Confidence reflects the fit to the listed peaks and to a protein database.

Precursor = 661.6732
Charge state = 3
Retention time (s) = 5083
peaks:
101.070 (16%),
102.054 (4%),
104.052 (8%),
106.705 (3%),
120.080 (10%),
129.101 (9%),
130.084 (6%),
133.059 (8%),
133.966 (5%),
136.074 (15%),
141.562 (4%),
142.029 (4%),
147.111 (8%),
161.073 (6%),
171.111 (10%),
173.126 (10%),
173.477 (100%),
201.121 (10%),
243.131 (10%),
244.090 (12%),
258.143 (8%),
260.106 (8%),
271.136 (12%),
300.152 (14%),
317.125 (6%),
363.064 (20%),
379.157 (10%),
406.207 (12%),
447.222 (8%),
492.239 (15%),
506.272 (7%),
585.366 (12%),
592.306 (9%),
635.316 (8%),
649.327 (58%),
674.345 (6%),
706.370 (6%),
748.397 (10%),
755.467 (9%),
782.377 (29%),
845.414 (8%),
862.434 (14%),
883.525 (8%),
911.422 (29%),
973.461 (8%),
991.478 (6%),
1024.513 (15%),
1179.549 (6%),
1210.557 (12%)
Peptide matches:
* YSQLLSIGMQNVGSVMQK, highly likely, 90%
Modified residues: none
Molecular formula: C85H143N23O27S2
Calculated mass: 1981.9965 Da
Precursor error: +0.6 ppm
Bonds covered: 8 of 17
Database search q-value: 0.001
Protein match: Collagen alpha-6(VI) chain (H4Q32_017381, A0ABQ8LZM1)
Residues: 1422-1439
Protein's organism: Labeo rohita
Peak labels: immonium Q 101.070, immonium M 104.052, y1-H2O 129.101, y1-NH3 130.084, immonium Y 136.074, y1 147.111, y2-NH3 258.143, int NVG 271.136, int GMQ 317.125, b3 379.157, y3 406.207, b4 492.239, y5 592.306, y6 649.327, b6-H2O 674.345, y7 748.397, y8-NH3 845.414, y8 862.434, y9-NH3 973.461
Apparently also in the isolation window: LGELEFESLMR, 2+, precursor 662.33. Ions: b2 171.111, b3 300.152, y4 506.272, y6 782.377, y7 911.422, y10 1210.557

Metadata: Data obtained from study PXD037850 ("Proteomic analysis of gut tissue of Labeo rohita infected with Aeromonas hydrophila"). The biological source of the sample is Labeo rohita. Experimental condition: material: intestine tissue; treatment: vehicle (PBS injection); time: 48 hours post infection. Digestion protease: trypsin. For these measurements the instrument was Orbitrap Fusion and fragmentation was done by HCD.